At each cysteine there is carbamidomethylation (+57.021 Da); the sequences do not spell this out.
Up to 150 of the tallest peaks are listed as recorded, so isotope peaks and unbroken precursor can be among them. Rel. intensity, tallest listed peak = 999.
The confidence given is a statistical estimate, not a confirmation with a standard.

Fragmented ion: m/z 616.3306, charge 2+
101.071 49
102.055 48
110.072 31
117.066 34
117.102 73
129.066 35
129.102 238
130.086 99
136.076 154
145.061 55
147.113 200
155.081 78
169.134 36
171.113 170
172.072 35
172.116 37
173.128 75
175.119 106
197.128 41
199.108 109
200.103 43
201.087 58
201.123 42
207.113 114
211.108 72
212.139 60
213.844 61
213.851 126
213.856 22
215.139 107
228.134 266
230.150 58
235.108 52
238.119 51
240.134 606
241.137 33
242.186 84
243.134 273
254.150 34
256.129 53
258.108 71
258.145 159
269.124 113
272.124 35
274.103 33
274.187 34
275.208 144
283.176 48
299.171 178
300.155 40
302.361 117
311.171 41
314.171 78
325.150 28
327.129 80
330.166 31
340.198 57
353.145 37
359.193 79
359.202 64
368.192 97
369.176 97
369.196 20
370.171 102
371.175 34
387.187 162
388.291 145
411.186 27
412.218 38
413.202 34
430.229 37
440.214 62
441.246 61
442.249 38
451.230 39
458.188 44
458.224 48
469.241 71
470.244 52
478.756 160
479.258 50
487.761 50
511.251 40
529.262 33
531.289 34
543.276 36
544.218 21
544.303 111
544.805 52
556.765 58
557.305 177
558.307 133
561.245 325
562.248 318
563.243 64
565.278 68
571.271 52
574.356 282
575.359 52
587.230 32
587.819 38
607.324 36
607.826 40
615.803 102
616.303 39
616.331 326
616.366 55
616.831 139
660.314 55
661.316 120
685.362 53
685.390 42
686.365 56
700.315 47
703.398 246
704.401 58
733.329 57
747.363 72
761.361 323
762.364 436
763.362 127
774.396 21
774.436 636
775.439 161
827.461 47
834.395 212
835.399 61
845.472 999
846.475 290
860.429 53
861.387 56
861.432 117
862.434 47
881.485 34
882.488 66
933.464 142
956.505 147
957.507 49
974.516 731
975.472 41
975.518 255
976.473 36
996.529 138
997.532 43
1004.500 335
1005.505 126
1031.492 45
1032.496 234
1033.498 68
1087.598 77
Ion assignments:
* 147.113 = y_1
* 275.208 = y_2
* 388.291 = y_3
* 574.356 = y_5
* 703.398 = y_6
* 774.436 = y_7
* 845.472 = y_8
* 974.516 = y_9
* 487.761 = y_9^2
* 1087.598 = y_10
* 544.303 = y_10^2
* 587.819 = y_11^2
* 145.061 = b_2
* 258.145 = b_3
* 387.187 = b_4
* 458.224 = b_5
* 529.262 = b_6
* 543.276 = b_11^2
* 129.102 = y_1-18
* 130.086 = y_1-17
* 685.390 = y_6-18
* 686.365 = y_6-17
* 827.461 = y_8-18
* 956.505 = y_9-18
* 478.756 = y_9-18^2
* 240.134 = b_3-18
* 369.176 = b_4-18
* 440.214 = b_5-18
* 511.251 = b_6-18
* 117.066 = a_2
* 230.150 = a_3
* 359.193 = a_4
* 430.229 = a_5
* 607.324 = precursor-18^2
* 616.331 = precursor^2
* 173.128 = int SI-28
* 201.087 = int EA
* 201.123 = int SI
* 215.139 = int IE-28
* 242.186 = int LK
* 243.134 = int IE
* 258.108 = int AEG
* 272.124 = int EAA
* 300.155 = int GEL
* 314.171 = int IEA
* 330.166 = int SIE
* 102.055 = E immonium
* 241.137 = b_3-18 M+1
* 479.258 = y_9-18^2 M+1
* 544.805 = y_10^2 M+1
* 575.359 = y_5 M+1
* 607.826 = precursor-18^2 M+1
* 616.831 = precursor^2 M+1
* 704.401 = y_6 M+1
* 775.439 = y_7 M+1
* 846.475 = y_8 M+1
* 957.507 = y_9-18 M+1
* 975.518 = y_9 M+1
Best candidate: GSIEAAEGELKK (99%)
Formula: C52H90N14O20; Calculated monoisotopic mass: 1230.6456 Da; Mass error: +0.9 ppm; Intensity explained: 51%; Backbone bonds with an ion: 10 of 11; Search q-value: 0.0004

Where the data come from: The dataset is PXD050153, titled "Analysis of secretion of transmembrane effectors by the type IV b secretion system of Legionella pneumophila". Species sampled: Legionella pneumophila. The digesting enzyme was trypsin. Acquisition: HCD on Q Exactive.